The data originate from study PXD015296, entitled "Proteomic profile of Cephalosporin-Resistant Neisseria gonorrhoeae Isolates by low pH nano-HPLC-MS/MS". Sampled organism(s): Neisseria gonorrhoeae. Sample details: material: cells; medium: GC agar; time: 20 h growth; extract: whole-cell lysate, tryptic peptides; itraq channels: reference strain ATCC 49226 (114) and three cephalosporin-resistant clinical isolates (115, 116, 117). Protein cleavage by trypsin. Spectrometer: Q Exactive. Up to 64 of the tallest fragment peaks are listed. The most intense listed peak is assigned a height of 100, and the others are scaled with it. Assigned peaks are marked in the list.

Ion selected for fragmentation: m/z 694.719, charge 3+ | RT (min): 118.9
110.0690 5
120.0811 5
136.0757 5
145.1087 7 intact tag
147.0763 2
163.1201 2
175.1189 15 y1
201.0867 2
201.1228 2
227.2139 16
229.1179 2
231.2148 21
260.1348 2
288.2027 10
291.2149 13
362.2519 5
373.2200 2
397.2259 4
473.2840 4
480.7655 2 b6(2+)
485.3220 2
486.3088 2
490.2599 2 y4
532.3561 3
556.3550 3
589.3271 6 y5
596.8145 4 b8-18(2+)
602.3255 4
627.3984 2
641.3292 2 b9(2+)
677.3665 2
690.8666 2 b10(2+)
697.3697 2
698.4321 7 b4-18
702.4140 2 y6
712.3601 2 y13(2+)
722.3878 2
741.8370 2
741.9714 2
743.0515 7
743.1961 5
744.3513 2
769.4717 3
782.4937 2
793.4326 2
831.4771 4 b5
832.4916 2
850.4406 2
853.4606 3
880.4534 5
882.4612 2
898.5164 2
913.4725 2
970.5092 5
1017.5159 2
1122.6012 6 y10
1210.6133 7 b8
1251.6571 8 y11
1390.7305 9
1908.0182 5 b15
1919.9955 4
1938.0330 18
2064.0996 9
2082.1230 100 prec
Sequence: [iTRAQ4plex]-LK[iTRAQ4plex]EGDEVEAVIVTVDR plus a sodium ion in place of a proton (+21.982 Da), site not determined [highly likely]
Observed mass: 2081.135 Da